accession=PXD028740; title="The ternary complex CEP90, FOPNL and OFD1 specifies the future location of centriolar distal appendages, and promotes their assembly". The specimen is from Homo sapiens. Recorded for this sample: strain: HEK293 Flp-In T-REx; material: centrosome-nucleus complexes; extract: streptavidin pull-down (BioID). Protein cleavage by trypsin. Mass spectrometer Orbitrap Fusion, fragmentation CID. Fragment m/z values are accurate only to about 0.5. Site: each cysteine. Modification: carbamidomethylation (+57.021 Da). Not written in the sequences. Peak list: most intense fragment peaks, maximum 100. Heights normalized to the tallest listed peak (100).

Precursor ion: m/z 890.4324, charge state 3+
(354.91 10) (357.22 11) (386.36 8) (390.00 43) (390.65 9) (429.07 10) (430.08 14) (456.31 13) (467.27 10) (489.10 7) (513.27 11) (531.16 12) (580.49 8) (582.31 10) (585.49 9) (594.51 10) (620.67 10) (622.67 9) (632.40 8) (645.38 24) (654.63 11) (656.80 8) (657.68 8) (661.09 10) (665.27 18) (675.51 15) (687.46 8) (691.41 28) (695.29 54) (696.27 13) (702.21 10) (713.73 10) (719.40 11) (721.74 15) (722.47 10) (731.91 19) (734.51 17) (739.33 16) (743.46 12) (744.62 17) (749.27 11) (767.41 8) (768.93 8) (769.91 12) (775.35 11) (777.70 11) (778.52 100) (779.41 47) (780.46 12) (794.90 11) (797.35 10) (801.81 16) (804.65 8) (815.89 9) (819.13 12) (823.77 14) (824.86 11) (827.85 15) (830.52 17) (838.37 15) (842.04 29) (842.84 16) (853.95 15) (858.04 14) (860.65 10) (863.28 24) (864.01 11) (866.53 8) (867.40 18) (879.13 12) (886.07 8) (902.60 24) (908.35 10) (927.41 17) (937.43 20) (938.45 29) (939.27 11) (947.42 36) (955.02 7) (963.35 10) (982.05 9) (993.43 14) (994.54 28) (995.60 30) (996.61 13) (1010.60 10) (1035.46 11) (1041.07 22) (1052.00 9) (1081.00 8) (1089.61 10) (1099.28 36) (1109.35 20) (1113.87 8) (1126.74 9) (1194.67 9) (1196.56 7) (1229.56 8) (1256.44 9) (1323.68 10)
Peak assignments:
mz,ion
456.31,y4
778.52,y7 +PPQ
390.00,y7++
994.54,y9 +SE
1194.67,y11 +SL
815.89,y15++
938.45,y18++ +ASS
982.05,y19++ +S
357.22,b3 +VQE
513.27,b4 +R
838.37,b16++
1089.61,y10-H2O
1196.56,b12-NH3
779.41,y7 M+1
Assignment: VQERPPSASSSSDM(+15.99)SLSEPPQPLAR
Certainty: almost certain, 99%
Modifications: oxidation on M14
Mass error: -0.3 ppm
Protein's organism: Homo sapiens
Precursor neutral mass: 2668.275 Da